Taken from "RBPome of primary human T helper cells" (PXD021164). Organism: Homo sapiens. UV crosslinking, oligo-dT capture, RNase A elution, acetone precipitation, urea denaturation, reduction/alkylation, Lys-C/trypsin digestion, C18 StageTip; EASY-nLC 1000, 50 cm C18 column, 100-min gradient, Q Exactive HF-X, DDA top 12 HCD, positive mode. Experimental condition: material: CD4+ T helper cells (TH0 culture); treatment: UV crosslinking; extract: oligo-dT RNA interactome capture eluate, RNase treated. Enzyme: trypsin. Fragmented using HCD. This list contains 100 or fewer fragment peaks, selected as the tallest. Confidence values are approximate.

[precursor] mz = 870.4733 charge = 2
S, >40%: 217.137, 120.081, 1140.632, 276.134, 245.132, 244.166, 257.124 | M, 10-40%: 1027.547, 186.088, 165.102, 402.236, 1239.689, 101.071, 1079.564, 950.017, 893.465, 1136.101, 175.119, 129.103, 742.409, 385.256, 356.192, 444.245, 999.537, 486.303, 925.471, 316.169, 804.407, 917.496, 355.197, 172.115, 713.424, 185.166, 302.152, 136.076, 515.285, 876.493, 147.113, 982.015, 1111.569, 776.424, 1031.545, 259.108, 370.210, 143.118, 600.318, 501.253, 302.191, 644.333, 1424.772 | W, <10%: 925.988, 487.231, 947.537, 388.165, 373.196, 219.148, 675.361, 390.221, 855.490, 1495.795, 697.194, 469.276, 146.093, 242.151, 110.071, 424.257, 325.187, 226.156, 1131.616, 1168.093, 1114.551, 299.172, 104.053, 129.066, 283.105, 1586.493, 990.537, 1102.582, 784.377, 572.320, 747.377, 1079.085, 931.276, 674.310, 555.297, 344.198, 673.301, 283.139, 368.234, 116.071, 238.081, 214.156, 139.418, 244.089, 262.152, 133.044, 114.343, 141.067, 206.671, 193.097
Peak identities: y1 +K = 147.11, y2 +P = 244.17, y4 +AE = 444.25, y5 +A = 515.29, y7 +NL = 742.41, y8 +I = 855.49, y9 +D(cam) = 1027.55, y10 +L = 1140.63, y11 +V = 1239.69, y13 +GQ = 1424.77, y14 +A = 1495.80, b2 +MI = 245.13, b3 +A = 316.17, b4 +G = 373.20, b5 +Q = 501.25, b6 +V = 600.32, y1-H2O = 129.10, y2-H2O = 226.16, y3-H2O = 355.20, y12-H2O 2+ = 675.36, a2 = 217.14, a6 = 572.32, int(IAG) = 242.15, int(AGQ) = 257.12, int(NLA) = 299.17, int(AGQV) = 356.19, int(IAGQ) = 370.21, immonium Q = 101.07, immonium M = 104.05
Call: MIAGQVLD(cam)INLAAEPK
Probability correct: 0.90
Mods: carbamidomethylation on D8
Molecular formula: C76H130N20O24S
Theoretical neutral mass: 1738.9288 Da
Precursor error: +1.9 ppm
Measured neutral mass: 1738.932 Da